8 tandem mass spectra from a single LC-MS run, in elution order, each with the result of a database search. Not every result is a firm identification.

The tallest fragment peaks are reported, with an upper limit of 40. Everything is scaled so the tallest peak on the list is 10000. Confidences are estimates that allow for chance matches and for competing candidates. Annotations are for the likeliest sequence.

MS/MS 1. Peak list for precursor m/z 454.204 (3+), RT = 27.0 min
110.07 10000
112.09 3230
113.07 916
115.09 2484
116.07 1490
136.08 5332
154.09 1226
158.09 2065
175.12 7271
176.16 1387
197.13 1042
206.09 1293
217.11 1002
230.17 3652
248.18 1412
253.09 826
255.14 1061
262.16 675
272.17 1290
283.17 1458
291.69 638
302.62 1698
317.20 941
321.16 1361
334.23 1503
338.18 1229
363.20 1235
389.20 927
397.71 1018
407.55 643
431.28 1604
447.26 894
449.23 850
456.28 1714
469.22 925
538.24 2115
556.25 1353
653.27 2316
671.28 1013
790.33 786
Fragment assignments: 175.12 = y1, 338.18 = y2, 469.22 = y3, 317.20 = b1, 363.20 = b4^2+, 158.09 = y1-17, 321.16 = y2-17, 538.24 = y4-98, 653.27 = y5-98, 790.33 = y6-98, 456.28 = b2-17, 397.71 = b5-98^2+, 253.09 = int(HD), 110.07 = imm(H), 112.09 = imm(R-17), 136.08 = imm(Y), 230.17 = tag ion
Leading candidate: (+229.16)-SRHDS(+79.97)MYR [90%]
Modified residues: a TMT 6/10/11-plex tag on the N-terminus and phosphorylation on S5; Calculated monoisotopic mass: 1359.5958 Da; Backbone bonds with an ion: 5 of 7; Precursor neutral mass: 1359.590 Da

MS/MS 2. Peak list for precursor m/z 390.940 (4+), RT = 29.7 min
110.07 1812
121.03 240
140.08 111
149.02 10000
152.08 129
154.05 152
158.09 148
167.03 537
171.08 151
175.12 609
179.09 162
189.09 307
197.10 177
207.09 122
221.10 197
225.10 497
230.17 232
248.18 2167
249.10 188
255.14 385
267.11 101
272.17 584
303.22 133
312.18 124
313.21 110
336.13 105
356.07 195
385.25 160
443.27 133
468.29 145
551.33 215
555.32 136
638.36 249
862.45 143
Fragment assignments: 175.12 = y1, 272.17 = y2, 385.25 = y3, 158.09 = y1-17, 255.14 = y2-17, 468.29 = y4-98, 555.32 = a3, 110.07 = imm(H), 230.17 = tag ion
Leading candidate: (+229.16)-SEHSHSTT(+79.97)LPR [35%] or (+229.16)-SEHSHS(+79.97)TTLPR [20%] or (+229.16)-SEHSHST(+79.97)TLPR [15%] or (+229.16)-SEHS(+79.97)HSTTLPR [10%]
Precursor neutral mass: 1559.731 Da

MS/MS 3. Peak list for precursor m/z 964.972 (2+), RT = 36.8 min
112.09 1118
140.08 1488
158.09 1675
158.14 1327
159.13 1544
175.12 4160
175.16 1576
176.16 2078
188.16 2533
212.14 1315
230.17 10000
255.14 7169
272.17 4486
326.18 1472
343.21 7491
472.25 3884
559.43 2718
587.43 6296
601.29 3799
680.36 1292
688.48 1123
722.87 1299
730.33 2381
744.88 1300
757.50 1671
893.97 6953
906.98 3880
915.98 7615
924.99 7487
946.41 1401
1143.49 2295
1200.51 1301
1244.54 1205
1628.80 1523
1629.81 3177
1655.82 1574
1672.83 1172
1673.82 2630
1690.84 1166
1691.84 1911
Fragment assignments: 175.12 = y1, 272.17 = y2, 343.21 = y3, 472.25 = y4, 601.29 = y5, 730.33 = y6, 946.41 = y8, 587.43 = b1, 688.48 = b2, 158.09 = y1-17, 255.14 = y2-17, 326.18 = y3-17, 1143.49 = y10-98, 1244.54 = y11-98, 757.50 = b3-98, 680.36 = b8-98^2+, 744.88 = b9-98^2+, 559.43 = a1, 915.98 = precursor-98^2+, 112.09 = imm(R-17), 230.17 = tag ion
Leading candidate: (+229.16)-K(+229.16)TS(+79.97)QSEEEEAPR [95%]
Modified residues: a TMT 6/10/11-plex tag on the N-terminus, a TMT 6/10/11-plex tag on K1 and phosphorylation on S3; Calculated monoisotopic mass: 1927.9294 Da; Backbone bonds with an ion: 9 of 11; Precursor neutral mass: 1927.929 Da

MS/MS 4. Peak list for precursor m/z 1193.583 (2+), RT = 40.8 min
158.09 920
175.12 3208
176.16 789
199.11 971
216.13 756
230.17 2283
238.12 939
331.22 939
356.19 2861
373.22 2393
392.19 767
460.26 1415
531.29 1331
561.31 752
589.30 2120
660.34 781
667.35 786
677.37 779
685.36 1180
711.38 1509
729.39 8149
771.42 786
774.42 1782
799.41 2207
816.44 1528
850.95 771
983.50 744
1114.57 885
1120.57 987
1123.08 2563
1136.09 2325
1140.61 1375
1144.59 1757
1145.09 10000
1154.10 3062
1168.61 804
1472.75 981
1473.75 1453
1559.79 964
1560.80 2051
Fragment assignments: 175.12 = y1, 373.22 = y3, 531.29 = y5, 729.39 = y7, 331.22 = b1, 460.26 = b2, 589.30 = b3, 660.34 = b4, 816.44 = b5, 1168.61 = b9, 158.09 = y1-17, 356.19 = y3-17, 711.38 = y7-18, 1120.57 = y12-98, 1472.75 = y16-98, 799.41 = b5-17, 983.50 = b7-17, 1559.79 = b14-98, 561.31 = a3, 1140.61 = a9, 1144.59 = precursor-98^2+, 199.11 = int(PT), 230.17 = tag ion, 1473.75 = y16-98 isotope
Leading candidate: (+229.16)-TEEARPSPAPGPGT(+79.97)PTGTPTR [99%]
Modified residues: a TMT 6/10/11-plex tag on the N-terminus and phosphorylation on T14; Calculated monoisotopic mass: 2385.1529 Da; Backbone bonds with an ion: 10 of 20; Precursor neutral mass: 2385.151 Da

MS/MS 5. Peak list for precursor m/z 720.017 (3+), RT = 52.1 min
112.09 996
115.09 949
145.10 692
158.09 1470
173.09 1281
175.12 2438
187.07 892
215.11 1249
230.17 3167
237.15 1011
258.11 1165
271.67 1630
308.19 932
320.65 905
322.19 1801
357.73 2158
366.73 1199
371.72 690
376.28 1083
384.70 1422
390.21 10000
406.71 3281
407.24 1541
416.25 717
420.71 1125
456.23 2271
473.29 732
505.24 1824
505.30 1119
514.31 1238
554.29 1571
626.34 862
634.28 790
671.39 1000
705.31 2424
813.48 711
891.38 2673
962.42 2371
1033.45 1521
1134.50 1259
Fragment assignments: 175.12 = y1, 390.21 = y4, 505.24 = y5, 634.28 = y6, 705.31 = y7, 891.38 = y9, 962.42 = y10, 1033.45 = y11, 1134.50 = y12, 237.15 = b2^2+, 320.65 = b3^2+, 420.71 = b5^2+, 456.23 = b6^2+, 158.09 = y1-17, 215.11 = y2-17, 271.67 = b3-98^2+, 322.19 = b4-98^2+, 371.72 = b5-98^2+, 813.48 = b6-98, 407.24 = b6-98^2+, 514.31 = b8-98^2+, 554.29 = b8-18^2+, 145.10 = int(TA-28), 173.09 = int(TA), 187.07 = int(GE), 258.11 = int(AGE), 112.09 = imm(R-17), 230.17 = tag ion
Leading candidate: (+229.16)-SRS(+79.97)TVALTAAGEAEDGTGR [90%]
Modified residues: a TMT 6/10/11-plex tag on the N-terminus and phosphorylation on S3; Calculated monoisotopic mass: 2157.0266 Da; Backbone bonds with an ion: 13 of 18; Precursor neutral mass: 2157.029 Da

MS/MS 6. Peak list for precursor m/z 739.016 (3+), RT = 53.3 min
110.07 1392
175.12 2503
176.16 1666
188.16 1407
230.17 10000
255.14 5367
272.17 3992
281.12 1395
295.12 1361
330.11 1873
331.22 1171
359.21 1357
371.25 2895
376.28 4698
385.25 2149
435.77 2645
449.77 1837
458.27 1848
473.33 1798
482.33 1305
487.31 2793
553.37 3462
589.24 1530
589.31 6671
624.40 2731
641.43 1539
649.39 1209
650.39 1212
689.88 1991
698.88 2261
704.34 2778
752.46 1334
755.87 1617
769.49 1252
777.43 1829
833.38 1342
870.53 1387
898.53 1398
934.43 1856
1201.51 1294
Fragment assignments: 175.12 = y1, 272.17 = y2, 458.27 = y4, 589.31 = y5, 704.34 = y6, 833.38 = y7, 934.43 = y8, 641.43 = b4, 769.49 = b5, 385.25 = b5^2+, 898.53 = b6, 449.77 = b6^2+, 255.14 = y2-17, 482.33 = b2-17, 553.37 = b3-17, 624.40 = b4-17, 752.46 = b5-17, 870.53 = a6, 230.17 = tag ion
Leading candidate: (+229.16)-RLAAQES(+79.97)SETEDMSVPR [50%] or (+229.16)-RLAAQESS(+79.97)ETEDMSVPR [45%]
Precursor neutral mass: 2214.026 Da

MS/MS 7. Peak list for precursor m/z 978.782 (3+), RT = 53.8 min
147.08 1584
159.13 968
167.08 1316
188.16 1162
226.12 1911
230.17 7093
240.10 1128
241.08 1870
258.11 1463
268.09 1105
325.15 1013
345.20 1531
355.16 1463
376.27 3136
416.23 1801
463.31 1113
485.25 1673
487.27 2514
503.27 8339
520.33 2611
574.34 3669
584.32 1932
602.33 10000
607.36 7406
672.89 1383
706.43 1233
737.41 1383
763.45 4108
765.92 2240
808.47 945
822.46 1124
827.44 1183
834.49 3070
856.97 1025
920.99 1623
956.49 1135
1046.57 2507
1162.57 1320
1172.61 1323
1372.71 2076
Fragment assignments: 376.27 = y1, 463.31 = y2, 520.33 = y3, 607.36 = y4, 706.43 = y5, 763.45 = y6, 834.49 = y7, 1046.57 = y9, 345.20 = b1, 416.23 = b2, 503.27 = b3, 602.33 = b4, 827.44 = b6, 956.49 = b7, 1172.61 = y11-98, 485.25 = b3-18, 584.32 = b4-18, 574.34 = a4, 226.12 = int(PQ), 240.10 = int(QE-18), 258.11 = int(QE), 355.16 = int(PQE), 230.17 = tag ion
Leading candidate: (+229.16)-DASVPQES(+79.97)QGASPTGS(+79.97)PDAGVSGSK(+229.16) [45%] or (+229.16)-DASVPQESQGAS(+79.97)PTGS(+79.97)PDAGVSGSK(+229.16) [40%] or (+229.16)-DASVPQES(+79.97)QGAS(+79.97)PTGSPDAGVSGSK(+229.16) [5%]
Precursor neutral mass: 2933.324 Da

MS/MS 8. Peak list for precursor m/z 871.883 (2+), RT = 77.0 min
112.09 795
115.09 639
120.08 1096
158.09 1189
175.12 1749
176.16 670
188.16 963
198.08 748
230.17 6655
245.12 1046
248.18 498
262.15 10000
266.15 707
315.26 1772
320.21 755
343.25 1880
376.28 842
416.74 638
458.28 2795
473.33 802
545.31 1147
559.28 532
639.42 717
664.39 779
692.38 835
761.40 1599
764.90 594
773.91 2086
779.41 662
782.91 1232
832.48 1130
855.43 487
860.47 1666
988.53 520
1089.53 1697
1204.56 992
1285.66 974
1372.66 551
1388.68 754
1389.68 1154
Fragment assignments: 175.12 = y1, 262.15 = y2, 343.25 = b1, 458.28 = b2, 545.31 = b3, 692.38 = b4, 158.09 = y1-17, 245.12 = y2-17, 559.28 = y5-98, 761.40 = b5-98, 860.47 = b6-98, 988.53 = b7-98, 315.26 = a1, 664.39 = a4, 112.09 = imm(R-17), 120.08 = imm(F), 230.17 = tag ion
Leading candidate: (+229.16)-IDSFS(+79.97)VQS(+79.97)LDSR [99%]
Modified residues: a TMT 6/10/11-plex tag on the N-terminus, phosphorylation on S5 and phosphorylation on S8; Calculated monoisotopic mass: 1741.7528 Da; Backbone bonds with an ion: 6 of 11; Precursor neutral mass: 1741.751 Da

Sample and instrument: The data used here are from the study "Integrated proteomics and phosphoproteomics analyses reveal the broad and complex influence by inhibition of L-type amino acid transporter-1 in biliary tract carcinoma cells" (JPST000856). Sampled organism(s): Homo sapiens. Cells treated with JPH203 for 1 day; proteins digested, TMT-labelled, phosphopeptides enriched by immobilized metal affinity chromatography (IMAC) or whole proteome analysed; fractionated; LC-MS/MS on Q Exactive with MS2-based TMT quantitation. Recorded for this sample: strain: KKU-100; material: biliary tract cancer cells; extract: IMAC phosphopeptide enrichment. Digestion enzyme: trypsin. The spectra were recorded on Q Exactive.